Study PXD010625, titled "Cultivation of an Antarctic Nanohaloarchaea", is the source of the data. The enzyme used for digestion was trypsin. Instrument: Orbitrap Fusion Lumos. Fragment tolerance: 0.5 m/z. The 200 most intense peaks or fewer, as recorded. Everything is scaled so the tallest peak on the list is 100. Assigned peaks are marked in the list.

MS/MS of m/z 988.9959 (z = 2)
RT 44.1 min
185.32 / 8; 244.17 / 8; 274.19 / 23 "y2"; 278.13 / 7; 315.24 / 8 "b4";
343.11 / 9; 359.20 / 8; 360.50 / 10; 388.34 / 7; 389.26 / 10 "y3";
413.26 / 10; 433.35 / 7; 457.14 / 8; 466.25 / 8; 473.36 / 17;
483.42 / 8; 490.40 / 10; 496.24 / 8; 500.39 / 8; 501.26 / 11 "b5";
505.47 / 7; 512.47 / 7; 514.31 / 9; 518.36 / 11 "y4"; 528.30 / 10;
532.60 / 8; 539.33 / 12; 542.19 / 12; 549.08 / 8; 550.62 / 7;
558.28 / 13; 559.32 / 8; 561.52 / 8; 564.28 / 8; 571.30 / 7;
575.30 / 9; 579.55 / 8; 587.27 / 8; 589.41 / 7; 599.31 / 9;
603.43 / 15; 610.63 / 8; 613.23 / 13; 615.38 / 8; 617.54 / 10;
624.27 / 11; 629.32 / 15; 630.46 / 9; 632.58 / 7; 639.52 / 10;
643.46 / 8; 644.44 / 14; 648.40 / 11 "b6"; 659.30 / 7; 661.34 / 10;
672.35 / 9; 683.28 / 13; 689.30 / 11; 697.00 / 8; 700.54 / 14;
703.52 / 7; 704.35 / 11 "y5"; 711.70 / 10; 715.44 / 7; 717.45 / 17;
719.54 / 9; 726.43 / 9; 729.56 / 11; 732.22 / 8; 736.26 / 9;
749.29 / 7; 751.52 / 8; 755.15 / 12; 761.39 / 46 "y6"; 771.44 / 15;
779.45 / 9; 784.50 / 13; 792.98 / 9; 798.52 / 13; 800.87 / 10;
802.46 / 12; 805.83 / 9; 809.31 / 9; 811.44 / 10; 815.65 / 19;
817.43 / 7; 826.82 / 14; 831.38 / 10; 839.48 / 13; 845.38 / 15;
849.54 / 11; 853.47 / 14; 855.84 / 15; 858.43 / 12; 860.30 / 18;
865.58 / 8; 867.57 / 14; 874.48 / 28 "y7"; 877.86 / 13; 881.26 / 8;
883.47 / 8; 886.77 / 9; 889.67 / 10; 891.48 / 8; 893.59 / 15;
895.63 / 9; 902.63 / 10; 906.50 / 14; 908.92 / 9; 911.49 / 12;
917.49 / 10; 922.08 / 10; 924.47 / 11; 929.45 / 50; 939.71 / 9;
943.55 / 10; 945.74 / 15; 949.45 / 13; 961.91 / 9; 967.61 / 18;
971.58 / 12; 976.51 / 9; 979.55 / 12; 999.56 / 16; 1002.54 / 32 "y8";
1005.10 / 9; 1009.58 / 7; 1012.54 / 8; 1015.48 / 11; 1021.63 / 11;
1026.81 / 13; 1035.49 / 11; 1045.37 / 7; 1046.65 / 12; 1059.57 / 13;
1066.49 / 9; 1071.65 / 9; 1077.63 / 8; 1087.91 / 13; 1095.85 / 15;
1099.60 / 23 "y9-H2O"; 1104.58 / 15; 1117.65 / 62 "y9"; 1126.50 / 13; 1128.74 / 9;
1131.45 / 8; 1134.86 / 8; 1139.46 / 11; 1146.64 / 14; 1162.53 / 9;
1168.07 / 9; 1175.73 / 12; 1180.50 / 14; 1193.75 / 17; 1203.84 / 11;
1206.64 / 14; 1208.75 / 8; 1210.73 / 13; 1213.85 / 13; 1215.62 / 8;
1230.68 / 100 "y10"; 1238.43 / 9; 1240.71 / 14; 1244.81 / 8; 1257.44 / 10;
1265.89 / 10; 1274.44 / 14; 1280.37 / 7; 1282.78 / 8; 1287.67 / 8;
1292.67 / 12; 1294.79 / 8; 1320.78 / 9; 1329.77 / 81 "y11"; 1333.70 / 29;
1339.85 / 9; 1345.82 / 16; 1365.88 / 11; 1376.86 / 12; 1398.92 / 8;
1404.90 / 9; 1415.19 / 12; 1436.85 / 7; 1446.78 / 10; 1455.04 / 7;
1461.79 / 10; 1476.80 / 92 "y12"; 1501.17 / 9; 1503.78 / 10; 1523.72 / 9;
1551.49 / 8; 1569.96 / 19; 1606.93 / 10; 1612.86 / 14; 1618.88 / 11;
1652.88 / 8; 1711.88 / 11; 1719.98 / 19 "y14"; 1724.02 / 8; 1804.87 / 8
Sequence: ASVGWFVLDQLGWEDVR [0.99]
Modified residues: none; Elemental formula: C92H133N23O26; Calculated mass: 1975.9792 Da; Mass error: -1.0 ppm; Share of listed intensity explained: 22%; Measured neutral mass: 1975.977 Da